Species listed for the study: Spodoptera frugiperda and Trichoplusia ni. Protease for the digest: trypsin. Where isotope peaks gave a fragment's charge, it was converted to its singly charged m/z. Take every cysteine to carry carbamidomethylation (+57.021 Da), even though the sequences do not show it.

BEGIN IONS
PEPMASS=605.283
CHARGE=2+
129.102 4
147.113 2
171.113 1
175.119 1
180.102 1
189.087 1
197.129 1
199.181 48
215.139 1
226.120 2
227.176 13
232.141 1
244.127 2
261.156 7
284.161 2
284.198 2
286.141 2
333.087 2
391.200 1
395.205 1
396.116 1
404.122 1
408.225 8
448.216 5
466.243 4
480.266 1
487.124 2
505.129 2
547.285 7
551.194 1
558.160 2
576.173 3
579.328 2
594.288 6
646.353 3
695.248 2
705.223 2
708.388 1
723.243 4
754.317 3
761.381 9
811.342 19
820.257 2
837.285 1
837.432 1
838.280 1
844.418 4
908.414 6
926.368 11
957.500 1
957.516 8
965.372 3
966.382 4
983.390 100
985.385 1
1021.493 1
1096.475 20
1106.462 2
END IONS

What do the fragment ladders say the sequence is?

The neutral mass of the precursor (m/z 605.283, 2+) is 1208.551 Da.

In the y series, reading runs from the C-terminus and begins at water plus a proton (19.018):
y1 147.113: +128.095 = K
y2 261.156: +114.043 = N
y3 408.225: +147.069 = F
y(n) 594.288: +186.063 = a mass that would fit W, or A + D, or E + G
y(n) 754.317: +160.029 = C(+57.02)
y(n) 811.342: +57.025 = G
y(n) 926.368: +115.026 = D
y(n) 983.390: +57.022 = G
y(n) 1096.475: +113.085 = L/I
Taking the last y ion from MH+ leaves 113.08 = L/I

The b-ion series, read from the N-terminus, with a start of 1.007 (one proton):
b2 227.176: +226.169 = perhaps L/I + L/I
b3 284.198: +57.022 = G

These steps get as far as LLGDGC[186.063 Da]FNK, leaving the gaps open. I and L are not distinguished.

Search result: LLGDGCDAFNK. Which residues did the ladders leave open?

- DA: calculated 186.064, observed 186.063
The peptide's calculated mass is 1208.550 Da.

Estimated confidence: confident
Ions assigned:
147.113,y1
261.156,y2
408.225,y3
594.288,y5
754.317,y6
811.342,y7
926.368,y8
983.390,y9
1096.475,y10
227.176,b2
284.198,b3
129.102,y1-H2O
244.127,y2-NH3
391.200,y3-NH3
965.372,y9-H2O
199.181,a2
171.113,internal LG
286.141,internal LGD
333.087,internal DGC
404.122,internal GCDA
966.382,y9-H2O isotope